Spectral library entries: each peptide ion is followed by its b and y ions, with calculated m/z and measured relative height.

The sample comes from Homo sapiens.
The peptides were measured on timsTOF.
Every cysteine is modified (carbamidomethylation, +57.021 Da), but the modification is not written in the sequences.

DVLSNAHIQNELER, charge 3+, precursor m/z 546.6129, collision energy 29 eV
304.162 / 841 = y(2)
519.770 / 646 = y(8)++
555.289 / 1000 = y(9)++
612.310 / 858 = y(10)++
655.826 / 965 = y(11)++
660.331 / 637 = y(5)
712.368 / 734 = y(12)++
788.390 / 752 = y(6)
901.474 / 97 = y(7)
1038.533 / 327 = y(8)
1109.570 / 672 = y(9)

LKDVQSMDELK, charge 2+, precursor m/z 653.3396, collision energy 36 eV
242.186 / 312 = b(2)
260.197 / 484 = y(2)
357.213 / 380 = b(3)
504.266 / 115 = y(4)
635.307 / 490 = y(5)
722.339 / 1000 = y(6)
850.398 / 57 = y(7)
917.440 / 573 = b(8)
949.466 / 297 = y(8)
1046.482 / 286 = b(9)
1064.493 / 276 = y(9)
1159.566 / 198 = b(10)

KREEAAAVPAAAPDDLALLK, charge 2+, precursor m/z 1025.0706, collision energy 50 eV
260.197 / 785 = y(2)
285.203 / 681 = b(2)
444.318 / 577 = y(4)
557.402 / 583 = y(5)
672.429 / 331 = y(6)
756.400 / 626 = b(7)
787.456 / 325 = y(7)
855.468 / 466 = b(8)
884.509 / 466 = y(8)
952.521 / 417 = b(9)
955.546 / 153 = y(9)
1023.558 / 215 = b(10)
1026.583 / 1000 = y(10)
1097.620 / 147 = y(11)
1165.632 / 368 = b(12)
1194.673 / 436 = y(12)
1262.685 / 227 = b(13)
1492.739 / 331 = b(15)

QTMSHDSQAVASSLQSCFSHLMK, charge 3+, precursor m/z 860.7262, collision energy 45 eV
278.153 / 318 = y(2)
391.237 / 374 = y(3)
458.185 / 559 = b(8)++
461.717 / 408 = y(7)++
493.703 / 1000 = b(9)++
528.296 / 134 = y(4)
543.238 / 413 = b(10)++
569.263 / 514 = y(9)++
578.756 / 464 = b(11)++
585.245 / 737 = b(5)
615.328 / 430 = y(5)
700.272 / 609 = b(6)
712.837 / 207 = y(12)++
762.397 / 430 = y(6)
787.304 / 363 = b(7)
915.362 / 318 = b(8)
922.427 / 324 = y(7)
983.425 / 335 = b(18)++
986.400 / 251 = b(9)
1009.459 / 151 = y(8)
1066.996 / 151 = y(19)++
1085.468 / 218 = b(10)
1137.518 / 341 = y(9)
1156.505 / 318 = b(11)
1217.533 / 307 = b(22)++
1250.602 / 330 = y(10)
1330.569 / 207 = b(13)

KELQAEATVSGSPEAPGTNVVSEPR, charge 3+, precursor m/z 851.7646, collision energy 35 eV
272.172 / 500 = y(2)
488.246 / 285 = y(4)
528.278 / 488 = y(10)++
529.280 / 756 = b(10)++
570.325 / 355 = b(5)
587.315 / 471 = y(5)
601.307 / 122 = b(12)++
676.844 / 640 = y(13)++
686.383 / 628 = y(6)
699.367 / 250 = b(6)
714.354 / 448 = b(14)++
748.871 / 593 = y(15)++
749.873 / 1000 = b(15)++
770.404 / 273 = b(7)
798.399 / 355 = b(16)++
800.426 / 494 = y(7)
826.910 / 442 = b(17)++
871.452 / 337 = b(8)
901.474 / 52 = y(8)
958.495 / 122 = y(9)
970.520 / 151 = b(9)
983.989 / 535 = b(20)++
1055.548 / 750 = y(10)
1057.552 / 378 = b(10)
1126.585 / 337 = y(11)
1201.606 / 471 = b(12)
1255.628 / 430 = y(12)
1427.701 / 227 = b(14)

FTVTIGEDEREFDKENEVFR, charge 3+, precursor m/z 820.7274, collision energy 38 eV
348.192 / 687 = b(3)
421.256 / 272 = y(3)
449.239 / 517 = b(4)
562.324 / 286 = b(5)
639.304 / 571 = b(11)++
664.341 / 538 = y(5)
712.838 / 326 = b(12)++
793.384 / 197 = y(6)
799.384 / 442 = y(12)++
856.897 / 435 = y(13)++
921.419 / 320 = y(14)++
921.479 / 326 = y(7)
949.929 / 1000 = y(15)++
1006.471 / 517 = y(16)++
1036.506 / 395 = y(8)
1056.995 / 626 = y(17)++
1106.529 / 483 = y(18)++
1157.053 / 850 = y(19)++

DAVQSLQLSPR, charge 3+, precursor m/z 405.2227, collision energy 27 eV
359.204 / 1000 = y(3)
472.288 / 418 = y(4)
600.346 / 500 = y(5)
713.430 / 491 = y(6)
800.462 / 491 = y(7)
928.521 / 764 = y(8)

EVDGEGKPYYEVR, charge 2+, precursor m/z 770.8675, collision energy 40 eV
274.187 / 129 = y(2)
401.167 / 219 = b(4)
530.209 / 158 = b(5)
566.293 / 238 = y(4)
587.231 / 177 = b(6)
715.326 / 42 = b(7)
729.357 / 226 = y(5)
826.409 / 1000 = y(6)
954.504 / 155 = y(7)
975.442 / 153 = b(9)
1011.526 / 120 = y(8)
1140.568 / 191 = y(9)
1197.590 / 118 = y(10)
1267.548 / 115 = b(11)
1312.617 / 108 = y(11)

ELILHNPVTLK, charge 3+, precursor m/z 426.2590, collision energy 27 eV
361.245 / 761 = y(3)
404.737 / 1000 = y(7)++
461.279 / 769 = y(8)++
517.821 / 991 = y(9)++
557.366 / 359 = y(5)
671.409 / 539 = y(6)
720.404 / 539 = b(6)
808.468 / 402 = y(7)